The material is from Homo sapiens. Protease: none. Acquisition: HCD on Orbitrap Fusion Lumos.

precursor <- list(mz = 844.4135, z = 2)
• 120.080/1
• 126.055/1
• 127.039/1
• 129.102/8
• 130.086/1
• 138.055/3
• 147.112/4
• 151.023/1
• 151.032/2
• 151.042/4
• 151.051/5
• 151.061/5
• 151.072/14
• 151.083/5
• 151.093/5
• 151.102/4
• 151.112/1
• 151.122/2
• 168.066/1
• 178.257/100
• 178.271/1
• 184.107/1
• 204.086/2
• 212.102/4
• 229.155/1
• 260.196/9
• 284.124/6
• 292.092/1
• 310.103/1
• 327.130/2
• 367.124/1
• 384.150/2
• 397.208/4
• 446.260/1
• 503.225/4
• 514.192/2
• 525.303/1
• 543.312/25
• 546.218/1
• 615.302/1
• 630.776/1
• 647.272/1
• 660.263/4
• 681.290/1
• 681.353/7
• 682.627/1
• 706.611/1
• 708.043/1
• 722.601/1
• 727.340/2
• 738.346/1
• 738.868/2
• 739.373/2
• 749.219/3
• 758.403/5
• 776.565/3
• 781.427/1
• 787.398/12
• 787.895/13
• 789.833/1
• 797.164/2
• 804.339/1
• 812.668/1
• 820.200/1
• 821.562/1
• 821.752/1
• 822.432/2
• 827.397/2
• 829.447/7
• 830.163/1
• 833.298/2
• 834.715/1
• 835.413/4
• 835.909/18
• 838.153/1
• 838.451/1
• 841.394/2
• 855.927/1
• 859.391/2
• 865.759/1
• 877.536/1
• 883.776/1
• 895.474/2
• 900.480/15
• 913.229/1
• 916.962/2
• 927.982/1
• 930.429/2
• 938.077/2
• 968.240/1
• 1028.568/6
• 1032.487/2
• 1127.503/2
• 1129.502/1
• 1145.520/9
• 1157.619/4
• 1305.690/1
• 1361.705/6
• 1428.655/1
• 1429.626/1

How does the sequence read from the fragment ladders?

For precursor m/z 844.4135 and charge 2+: neutral mass 1686.812 Da.

y series, read from the C-terminus, starting from water plus a proton (19.018):
y1 147.112: +128.094 = K
y2 260.196: +113.084 = L/I
y? 446.260: +186.064 = tentatively W, or A + D, or E + G, order unknown
y? 543.312: +97.052 = P
y? 758.403: +215.091 = tentatively N + T, or Q + S, order unknown
y? 829.447: +71.044 = A
y? 900.480: +71.033 = A
y? 1028.568: +128.088 = K
y? 1157.619: +129.051 = E
y? 1361.705: +204.086 = tentatively F + G, order unknown
MH+ - last y ion: 326.11 = maybe Y + Y

b ions in order from the N-terminus, measured from a proton (1.007):
b2 212.102: +211.095 = tentatively N + P, order unknown
b3 327.130: +115.028 = D
b4 384.150: +57.020 = G
b6 660.263: +276.113 = tentatively E + F, order unknown
b8 859.391: +199.128 = tentatively A + K, order unknown
b9 930.429: +71.038 = A
b11 1145.520: +215.091 = tentatively N + T, or Q + S, order unknown

The complement of y 1157.619 lies 147.06 from b 384.150: F

These steps get as far as [211.095 Da]DGFEKAA[215.091 Da]P[186.064 Da]LK, leaving the gaps open. Mass does not tell L from I, so L stands for either.

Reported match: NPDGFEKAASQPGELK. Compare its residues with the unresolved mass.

211.095 Da is NP, whose residues add up to 211.096.
215.091 Da is SQ, whose residues add up to 215.091.
186.064 Da is GE, whose residues add up to 186.064.
Calculated mass 1686.821 Da; observed 1686.812 Da.

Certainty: probable, 90%
Fragment annotation: 147.112 = y1, 260.196 = y2, 446.260 = y4, 543.312 = y5, 758.403 = y7, 829.447 = y8, 900.480 = y9, 1028.568 = y10, 1157.619 = y11, 1361.705 = y13, 681.353 = y13++, 738.868 = y14++, 787.398 = y15++, 212.102 = b2, 327.130 = b3, 384.150 = b4, 660.263 = b6, 859.391 = b8, 930.429 = b9, 1145.520 = b11, 129.102 = y1-H2O, 130.086 = y1-NH3, 525.303 = y5-H2O, 310.103 = b3-NH3, 367.124 = b4-NH3, 514.192 = b5-NH3, 1127.503 = b11-H2O, 184.107 = a2, 835.413 = p-H2O++, 835.909 = p-NH3++, 284.124 = int(PGE), 397.208 = int(PGEL), 546.218 = int(PDGFE), 120.080 = imm. F, 739.373 = y14++ 13C, 787.895 = y15++ 13C